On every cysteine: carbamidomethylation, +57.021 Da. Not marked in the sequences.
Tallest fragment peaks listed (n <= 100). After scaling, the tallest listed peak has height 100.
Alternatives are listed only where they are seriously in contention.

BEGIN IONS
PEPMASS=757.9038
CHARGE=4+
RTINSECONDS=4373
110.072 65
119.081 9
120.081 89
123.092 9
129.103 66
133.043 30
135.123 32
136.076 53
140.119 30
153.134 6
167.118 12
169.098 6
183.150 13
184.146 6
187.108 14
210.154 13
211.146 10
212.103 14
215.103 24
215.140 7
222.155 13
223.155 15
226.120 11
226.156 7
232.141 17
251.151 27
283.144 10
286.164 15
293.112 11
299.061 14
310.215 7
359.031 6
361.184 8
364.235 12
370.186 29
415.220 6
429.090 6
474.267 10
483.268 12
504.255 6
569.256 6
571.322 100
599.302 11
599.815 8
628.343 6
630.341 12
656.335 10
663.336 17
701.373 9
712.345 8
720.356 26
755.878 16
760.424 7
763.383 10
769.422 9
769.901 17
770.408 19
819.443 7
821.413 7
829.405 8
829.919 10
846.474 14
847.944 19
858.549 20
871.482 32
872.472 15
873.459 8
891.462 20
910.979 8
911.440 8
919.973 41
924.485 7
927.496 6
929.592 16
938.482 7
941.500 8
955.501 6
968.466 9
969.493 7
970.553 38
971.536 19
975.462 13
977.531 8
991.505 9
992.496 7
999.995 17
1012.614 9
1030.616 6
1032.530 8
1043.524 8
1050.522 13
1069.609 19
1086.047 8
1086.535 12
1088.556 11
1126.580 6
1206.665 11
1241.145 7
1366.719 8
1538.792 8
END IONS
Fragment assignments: 153.134 y1, 210.154 y2, 370.186 y3, 483.268 y4, 630.341 y5, 701.373 y6, 871.482 y8, 970.553 y9, 1069.609 y10, 1206.665 y11, 1366.719 y12, 1538.792 y14, 769.901 y14^2, 819.443 y15^2, 847.944 y16^2, 891.462 y17^2, 919.973 y18^2, 999.995 y19^2, 1050.522 y20^2, 1086.047 y21^2, 215.103 b2, 415.220 b4, 858.549 b8, 929.592 b9, 1030.616 b10, 135.123 y1-H2O, 910.979 y18-H2O^2, 911.440 y18-NH3^2, 1126.580 y22-H2O^2, 1012.614 b10-H2O, 187.108 a2, 310.215 PLV internal, 110.072 imm. H, 120.081 imm. F, 133.043 imm. C(cam), 770.408 y14^2 M+1
Peptide candidates: {"VDLSK(+6.02)PLVATCGSGVTACHVVLGAFLCGK(+6.02)": "99%"}
Elemental formula: C119[13C]12H218N36O39S3; Calculated monoisotopic mass: 3027.5747 Da; Precursor mass error: +3.8 ppm; Intensity explained: 44%; Bonds covered: 21 of 28; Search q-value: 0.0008; Protein match: 3-mercaptopyruvate sulfurtransferase (Mpst, Q99J99); Residues: 238-266; Measured neutral mass: 3027.586 Da

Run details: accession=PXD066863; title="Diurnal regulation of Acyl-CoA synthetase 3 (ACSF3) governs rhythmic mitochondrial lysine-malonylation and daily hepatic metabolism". The sample analysed here came from Mus musculus. Experimental condition: material: liver; genotype: Acsf3 knockdown (sh-Acsf3); time: 21 hour; extract: anti-malonyl-lysine antibody enrichment; spike-in: heavy SILAC liver reference mix. Digestion of the proteins employed trypsin. Mass spectrometer: Orbitrap Exploris 480. Fragmentation method: HCD.